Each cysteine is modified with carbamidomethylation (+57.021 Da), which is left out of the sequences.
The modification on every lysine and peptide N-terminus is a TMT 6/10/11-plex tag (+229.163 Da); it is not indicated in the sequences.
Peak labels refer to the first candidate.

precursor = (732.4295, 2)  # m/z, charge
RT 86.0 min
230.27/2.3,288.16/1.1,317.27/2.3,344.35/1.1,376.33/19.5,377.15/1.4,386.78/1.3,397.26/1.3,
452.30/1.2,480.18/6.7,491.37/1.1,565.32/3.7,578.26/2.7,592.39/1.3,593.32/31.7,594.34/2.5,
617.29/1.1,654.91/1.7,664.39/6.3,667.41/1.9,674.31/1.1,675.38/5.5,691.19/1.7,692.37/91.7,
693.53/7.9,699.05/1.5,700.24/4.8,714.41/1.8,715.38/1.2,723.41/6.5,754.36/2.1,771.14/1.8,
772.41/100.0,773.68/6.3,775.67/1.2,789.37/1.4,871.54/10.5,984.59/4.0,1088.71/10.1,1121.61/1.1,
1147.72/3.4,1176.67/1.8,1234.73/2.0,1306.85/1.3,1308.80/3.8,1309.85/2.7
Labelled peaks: 376.33 = y1 +K, 578.26 = y3 +SD, 675.38 = y4 +P, 772.41 = y5 +P, 871.54 = y6 +V, 984.59 = y7 +L, 1147.72 = y8 +Y, 317.27 = b1 +S, 480.18 = b2 +Y, 593.32 = b3 +L, 692.37 = b4 +V, 1088.71 = b8, 754.36 = y5-H2O, 565.32 = a3, 664.39 = a4, 723.41 = p-H2O^2, 377.15 = y1+i, 594.34 = b3+i, 693.53 = b4+i
Assignment: SYLVPPSDK
Confidence: secure
Modified residues: only the fixed ones
Elemental formula: C62[13C]8H112N12[15N]2O19
Monoisotopic mass: 1462.8437 Da
Mass error: +0.5 ppm
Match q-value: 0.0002
Source protein: Pre-mRNA-processing factor 17 (PAPYR_11508, A0ABQ8U971)
Observed mass: 1462.844 Da
Residues whose order the peaks leave open: S7-D8

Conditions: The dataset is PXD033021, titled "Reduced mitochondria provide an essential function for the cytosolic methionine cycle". The biological source of the sample is Paratrimastix pyriformis. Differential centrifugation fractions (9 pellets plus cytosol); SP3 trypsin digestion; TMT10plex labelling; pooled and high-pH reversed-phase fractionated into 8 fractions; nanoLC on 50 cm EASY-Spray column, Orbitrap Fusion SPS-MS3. The enzyme used for digestion was trypsin. Which instrument and fragmentation? Orbitrap Fusion and CID. MS2 resolution: low (0.5 m/z tolerance).